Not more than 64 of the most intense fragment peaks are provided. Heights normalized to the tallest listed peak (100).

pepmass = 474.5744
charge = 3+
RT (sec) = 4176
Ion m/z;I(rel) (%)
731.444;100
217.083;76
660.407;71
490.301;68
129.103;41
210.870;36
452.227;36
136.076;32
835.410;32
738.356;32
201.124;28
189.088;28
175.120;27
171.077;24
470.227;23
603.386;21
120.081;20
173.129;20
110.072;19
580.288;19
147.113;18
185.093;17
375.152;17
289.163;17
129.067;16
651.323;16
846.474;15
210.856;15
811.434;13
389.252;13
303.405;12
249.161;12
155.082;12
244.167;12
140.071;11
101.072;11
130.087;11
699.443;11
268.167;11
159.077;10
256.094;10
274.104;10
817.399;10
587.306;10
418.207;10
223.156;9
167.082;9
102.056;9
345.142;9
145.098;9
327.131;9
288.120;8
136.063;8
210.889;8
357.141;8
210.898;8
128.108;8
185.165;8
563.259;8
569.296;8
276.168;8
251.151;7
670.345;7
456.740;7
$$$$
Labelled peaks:
ion	m/z
imm(Q)	101.072
imm(Y)	136.076
a2+	173.129
y1+	175.120
b2+	201.124
GTD-H2O internal	256.094
GTD internal	274.104
y3+	289.163
TGTD internal	375.152
y8++	418.207
y4+	452.227
y5-NH3+	563.259
b6-H2O+	569.296
y5+	580.288
b6+	587.306
y6+	651.323
y7+	738.356
y8-H2O+	817.399
y8+	835.410
Likeliest peptide: VTGTDIPSAQYGGR
P(correct): 0.99
Modifications: none
Molecular formula: C60H96N18O22
Mass error: +4.7 ppm
Matched intensity: 29%
Observed mass: 1420.701 Da
Residues the ladder does not order: V1-T2, G3-I6

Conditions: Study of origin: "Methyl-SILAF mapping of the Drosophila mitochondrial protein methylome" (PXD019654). The sample was taken from Drosophila melanogaster. The digest was prepared with trypsin. Fragmentation = HCD.